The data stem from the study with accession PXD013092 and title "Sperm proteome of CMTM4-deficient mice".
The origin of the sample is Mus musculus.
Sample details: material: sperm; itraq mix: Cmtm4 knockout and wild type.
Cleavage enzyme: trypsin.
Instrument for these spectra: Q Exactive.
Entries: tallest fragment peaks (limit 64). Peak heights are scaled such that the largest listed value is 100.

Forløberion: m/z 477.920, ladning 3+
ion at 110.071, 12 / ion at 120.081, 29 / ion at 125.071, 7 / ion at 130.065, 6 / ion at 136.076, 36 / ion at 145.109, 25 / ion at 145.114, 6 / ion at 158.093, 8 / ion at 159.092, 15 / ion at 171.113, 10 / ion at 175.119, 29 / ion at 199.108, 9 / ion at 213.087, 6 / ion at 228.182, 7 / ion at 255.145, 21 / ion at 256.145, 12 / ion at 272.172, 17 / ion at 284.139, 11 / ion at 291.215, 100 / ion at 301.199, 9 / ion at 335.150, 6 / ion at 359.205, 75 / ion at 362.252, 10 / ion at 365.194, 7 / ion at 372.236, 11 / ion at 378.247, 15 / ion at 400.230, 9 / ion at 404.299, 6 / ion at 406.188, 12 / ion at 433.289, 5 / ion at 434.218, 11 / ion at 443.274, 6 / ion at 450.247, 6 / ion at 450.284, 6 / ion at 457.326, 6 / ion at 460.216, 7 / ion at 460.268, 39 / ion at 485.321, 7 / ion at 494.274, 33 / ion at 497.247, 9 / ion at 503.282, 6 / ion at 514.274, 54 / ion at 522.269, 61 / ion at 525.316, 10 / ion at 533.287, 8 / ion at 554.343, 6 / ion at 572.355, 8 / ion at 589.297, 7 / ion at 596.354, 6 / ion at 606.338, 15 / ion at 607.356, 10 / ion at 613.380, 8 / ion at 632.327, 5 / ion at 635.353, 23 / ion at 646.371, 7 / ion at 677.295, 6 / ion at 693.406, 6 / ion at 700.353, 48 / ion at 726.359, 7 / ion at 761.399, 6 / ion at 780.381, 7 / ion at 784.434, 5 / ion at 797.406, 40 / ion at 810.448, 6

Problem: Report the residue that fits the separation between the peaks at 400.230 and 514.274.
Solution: They sit 114.044 apart, and that matches asparagine (N) (residue mass 114.043).

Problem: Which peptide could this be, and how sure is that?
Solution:
- (+144.10)-VDYLPWNQPR	99%

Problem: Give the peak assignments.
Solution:
b2+	359.205
b3+	522.269
y4+	514.274
y5+	700.353
y6+	797.406
immonium Y	136.076
a3+	494.274
y1+	175.119
cleaved tag	145.109
b4+	635.353
y2-NH3+	255.145
y2+	272.172
immonium W	159.092
int PW-CO	256.145
int PW	284.139
a4+	607.356
y4-NH3+	497.247
y3+	400.230
y1-NH3+	158.093
y6-NH3+	780.381

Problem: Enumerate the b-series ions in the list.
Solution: b2, b3 and b4.

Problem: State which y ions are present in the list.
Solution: y1, y2, y3, y4, y5 and y6.